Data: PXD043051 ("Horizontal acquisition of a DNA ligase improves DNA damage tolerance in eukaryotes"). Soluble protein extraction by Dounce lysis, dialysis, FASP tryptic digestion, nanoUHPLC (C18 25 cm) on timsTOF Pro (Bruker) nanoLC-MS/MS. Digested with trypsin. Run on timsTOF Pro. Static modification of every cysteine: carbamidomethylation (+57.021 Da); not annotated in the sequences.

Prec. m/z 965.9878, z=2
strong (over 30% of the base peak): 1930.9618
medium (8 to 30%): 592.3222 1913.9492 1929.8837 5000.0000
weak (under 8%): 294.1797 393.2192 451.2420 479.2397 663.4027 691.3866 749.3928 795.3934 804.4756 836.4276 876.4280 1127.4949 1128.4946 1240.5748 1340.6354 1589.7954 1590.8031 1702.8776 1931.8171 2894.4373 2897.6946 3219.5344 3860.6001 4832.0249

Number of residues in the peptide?
A total of 17 residues.

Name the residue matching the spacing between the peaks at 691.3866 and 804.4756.
For a gap of 113.0890, the match is leucine or isoleucine (L/I), with residue mass 113.0841.

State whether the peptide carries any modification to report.
No modifications to list.

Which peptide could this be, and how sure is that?
NNLHLVLCMSPVGSSFR (99%)

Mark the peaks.
  451.2420 a4
  479.2397 b4
  592.3222 b5
  691.3866 b6
  749.3928 y7
  795.3934 y14++
  804.4756 b7
  836.4276 y8
  1127.4949 y10
  1240.5748 y11
  1589.7954 y14
  1590.8031 y14 isotope
  1702.8776 y15
  1930.9618 precursor

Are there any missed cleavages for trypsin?
No, none.

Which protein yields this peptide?
AAA+ ATPase domain-containing protein (EDS130_LOCUS22716, A0A814KBN1, Adineta ricciae), residues 2568 to 2584 (not unique: other genes encoding it, 9).